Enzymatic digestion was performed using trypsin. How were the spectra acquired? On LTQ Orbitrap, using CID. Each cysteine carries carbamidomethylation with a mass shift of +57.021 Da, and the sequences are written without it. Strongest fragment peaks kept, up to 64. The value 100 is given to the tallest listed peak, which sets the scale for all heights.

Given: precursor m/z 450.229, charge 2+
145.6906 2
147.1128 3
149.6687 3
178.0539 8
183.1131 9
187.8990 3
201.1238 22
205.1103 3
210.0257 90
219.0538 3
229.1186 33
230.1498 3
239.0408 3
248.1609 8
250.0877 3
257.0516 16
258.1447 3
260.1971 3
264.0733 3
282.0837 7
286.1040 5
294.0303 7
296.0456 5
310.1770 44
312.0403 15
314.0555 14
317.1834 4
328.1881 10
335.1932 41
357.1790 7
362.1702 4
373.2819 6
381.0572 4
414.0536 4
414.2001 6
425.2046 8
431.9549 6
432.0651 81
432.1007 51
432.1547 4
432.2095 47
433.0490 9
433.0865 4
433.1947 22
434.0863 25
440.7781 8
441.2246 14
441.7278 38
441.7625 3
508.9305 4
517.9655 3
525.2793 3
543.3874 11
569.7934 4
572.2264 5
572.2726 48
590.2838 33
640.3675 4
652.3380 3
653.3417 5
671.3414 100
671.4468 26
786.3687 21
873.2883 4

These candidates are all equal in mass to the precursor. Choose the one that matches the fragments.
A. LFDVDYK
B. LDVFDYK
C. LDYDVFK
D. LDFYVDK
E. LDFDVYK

It's B: LDVFDYK. Matched b and y fragment ions: 5 for A, 9 for B, 4 for C, 4 for D and 6 for E.

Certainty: near certain
Peaks accounted for:
147.11: y1
201.12: a2
229.12: b2
310.18: y2
328.19: b3
362.17: internal DVF
425.20: y3
441.22: prec-H2O(2+)
572.27: y4
590.28: b5
671.34: y5
786.37: y6